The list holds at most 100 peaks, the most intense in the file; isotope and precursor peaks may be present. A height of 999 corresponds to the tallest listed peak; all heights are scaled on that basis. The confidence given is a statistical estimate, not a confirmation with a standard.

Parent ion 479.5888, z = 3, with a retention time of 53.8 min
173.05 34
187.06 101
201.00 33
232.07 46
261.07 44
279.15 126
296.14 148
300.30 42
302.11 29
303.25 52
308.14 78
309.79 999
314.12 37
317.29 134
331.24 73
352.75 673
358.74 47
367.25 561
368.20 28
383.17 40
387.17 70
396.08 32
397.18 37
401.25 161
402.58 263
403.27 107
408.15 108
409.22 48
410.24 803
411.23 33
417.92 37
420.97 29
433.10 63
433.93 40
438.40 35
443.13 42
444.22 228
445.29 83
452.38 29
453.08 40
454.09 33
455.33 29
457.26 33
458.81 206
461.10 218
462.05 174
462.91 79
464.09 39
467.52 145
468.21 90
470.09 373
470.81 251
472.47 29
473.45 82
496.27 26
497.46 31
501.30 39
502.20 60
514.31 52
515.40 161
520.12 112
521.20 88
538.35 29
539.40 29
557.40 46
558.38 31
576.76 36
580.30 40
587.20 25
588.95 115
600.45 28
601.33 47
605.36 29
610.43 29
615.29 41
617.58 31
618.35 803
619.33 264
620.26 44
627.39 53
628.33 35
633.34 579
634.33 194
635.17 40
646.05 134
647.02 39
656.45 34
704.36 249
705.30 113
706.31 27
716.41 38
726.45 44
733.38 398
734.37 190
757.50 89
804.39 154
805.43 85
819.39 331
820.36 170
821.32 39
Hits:
* RFESLADPLFNK [secure]
Molecular formula: C66H101N17O19
Error: -1.0 ppm
Backbone bonds with an ion: 8 of 11
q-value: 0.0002
What each peak is:
m/z 309.79: y(5)++
m/z 317.29: b(5)++
m/z 352.75: b(6)++
m/z 367.25: y(6)++
m/z 401.25: b(7)-H2O++
m/z 402.58: y(7)++
m/z 408.15: y(3)
m/z 410.24: b(7)++
m/z 458.81: b(8)++
m/z 515.40: b(9)++
m/z 520.12: b(4)
m/z 588.95: b(10)++
m/z 615.29: b(5)-H2O
m/z 618.35: y(5)
m/z 619.33: y(5) M+1
m/z 633.34: b(5)
m/z 634.33: b(5) M+1
m/z 646.05: b(11)++
m/z 704.36: b(6)
m/z 705.30: b(6) M+1
m/z 733.38: y(6)
m/z 734.37: y(6) M+1
m/z 804.39: y(7)
m/z 805.43: y(7) M+1
m/z 819.39: b(7)
m/z 820.36: b(7) M+1

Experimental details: Digestion enzyme: trypsin. Dissociation method: CID. Expect fragment mass errors of up to 0.5 m/z.